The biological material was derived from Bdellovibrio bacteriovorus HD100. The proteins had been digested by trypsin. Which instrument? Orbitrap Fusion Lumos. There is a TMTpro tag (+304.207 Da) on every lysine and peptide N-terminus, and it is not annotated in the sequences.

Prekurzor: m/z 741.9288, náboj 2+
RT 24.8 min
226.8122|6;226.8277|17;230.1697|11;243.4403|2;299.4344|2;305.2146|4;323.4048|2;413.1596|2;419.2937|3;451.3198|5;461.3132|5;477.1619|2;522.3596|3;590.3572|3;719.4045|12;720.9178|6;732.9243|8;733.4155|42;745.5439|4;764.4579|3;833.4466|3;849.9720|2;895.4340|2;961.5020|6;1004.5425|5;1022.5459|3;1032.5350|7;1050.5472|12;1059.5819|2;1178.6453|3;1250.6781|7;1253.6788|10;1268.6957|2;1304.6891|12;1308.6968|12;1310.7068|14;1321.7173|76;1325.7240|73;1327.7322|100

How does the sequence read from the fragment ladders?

With m/z 741.9288 and charge 2+, the precursor has a neutral mass of 1481.843 Da.

We read the y series from the C-terminus, starting from water plus a proton (19.018):
y1 451.3198: +432.3020 = K(+304.21)
y2 522.3596: +71.0398 = A
y4 764.4579: +242.0983 = possibly N + Q (order not shown)
y6 1022.5459: +258.0880 = perhaps E + E
End of the y ladder to MH+: 460.30 = R with the terminal +304.21

b series, read from the N-terminus, beginning at a proton (1.007):
b1 461.3132: +460.3059 = R with the terminal +304.21
b2 590.3572: +129.0440 = E
b3 719.4045: +129.0473 = E
b4 833.4466: +114.0421 = N
b5 961.5020: +128.0554 = Q
b6 1032.5350: +71.0330 = A
(MH+ - H2O) less the final b ion: 432.30 = K(+304.21)

Calculated mass 1481.845 Da; matched peptide REENQAK.

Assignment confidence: 99%
Ion assignments:
305.2146  intact tag
451.3198  y1
461.3132  b1
522.3596  y2
590.3572  b2
719.4045  b3
732.9243  precursor-18^2+
733.4155  precursor-17^2+
764.4579  y4
833.4466  b4
961.5020  b5
1004.5425  y6-18
1022.5459  y6
1032.5350  b6